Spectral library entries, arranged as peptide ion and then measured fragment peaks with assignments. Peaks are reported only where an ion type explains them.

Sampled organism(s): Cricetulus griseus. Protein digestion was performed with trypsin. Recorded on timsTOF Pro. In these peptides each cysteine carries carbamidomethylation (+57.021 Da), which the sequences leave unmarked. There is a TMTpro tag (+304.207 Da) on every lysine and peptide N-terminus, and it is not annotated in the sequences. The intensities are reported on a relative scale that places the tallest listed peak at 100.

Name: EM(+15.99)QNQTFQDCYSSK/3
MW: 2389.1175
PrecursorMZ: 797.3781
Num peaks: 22
120.081 88 immonium F
136.073 35 immonium Y
391.156 14 int. FQD
434.257 8 b1
451.319 12 y1
538.350 32 y2
581.287 30 b2
625.381 100 y3
681.351 10 a3
709.346 17 b3
759.393 8 b4-64
788.443 45 y4
806.368 7 b4-17
823.391 24 b4
923.448 10 a5
948.473 28 y5
951.446 42 b5
1052.501 11 b6
1063.498 33 y6
1191.573 10 y7
1199.562 8 b7
1338.628 14 y8
Confidence in the match: firm

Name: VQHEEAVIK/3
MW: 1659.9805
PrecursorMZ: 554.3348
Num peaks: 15
110.072 100 immonium H
305.214 3 tag ion
376.286 3 a1
404.285 12 b1
451.316 9 y1
467.187 3 int. HEEA
499.767 3 b6(2+)
504.348 4 a2
532.341 55 b2
564.404 8 y2
641.417 2 a3
663.480 3 y3
734.520 3 y4
798.446 13 b4
927.492 15 b5
Confidence in the match: firm